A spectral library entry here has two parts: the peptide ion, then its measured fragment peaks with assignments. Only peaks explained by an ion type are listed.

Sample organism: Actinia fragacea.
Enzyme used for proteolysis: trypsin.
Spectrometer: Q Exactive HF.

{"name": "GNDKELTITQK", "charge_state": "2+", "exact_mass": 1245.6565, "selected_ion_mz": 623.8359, "masses": [129.102, 703.433, 832.478, 376.216, 258.144, 147.112, 590.344, 657.315, 172.071, 871.444, 130.086, 544.233, 287.097, 615.318, 758.365, 1075.604, 960.571, 257.160, 740.352, 815.449, 527.212, 275.169, 480.791, 814.461], "heights": [100, 38, 38, 37, 33, 27, 24, 22, 19, 16, 16, 16, 13, 12, 11, 11, 10, 10, 10, 10, 9, 9, 8, 8], "ion": ["y1-H2O", "y6", "y7", "y3", "y2-NH3", "y1", "y5", "b6", "b2", "b8", "y1-NH3", "b5", "b3", "prec-NH3²⁺", "b7", "y9", "y8", "y2-H2O", "b7-H2O", "y7-NH3", "b5-NH3", "y2", "y8²⁺", "y7-H2O"]}
Posterior probability: 0.99

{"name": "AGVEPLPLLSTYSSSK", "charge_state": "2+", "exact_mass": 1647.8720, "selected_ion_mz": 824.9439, "masses": [1082.571, 1292.708, 228.133, 541.788, 357.175, 759.349, 147.112, 136.075, 872.432, 454.227, 329.181, 664.365, 129.102, 200.139, 101.071, 672.318, 102.055, 408.206, 286.139], "heights": [100, 59, 46, 40, 25, 25, 21, 20, 20, 15, 14, 14, 12, 12, 11, 11, 11, 10, 10], "ion": ["y10", "y12", "b3", "y10²⁺", "b4", "y7", "y1", "immonium Y", "y8", "b5", "a4", "b7", "y1-H2O", "a3", "a2", "y6", "immonium E", "y4", "int GVE"]}
Posterior probability: 0.99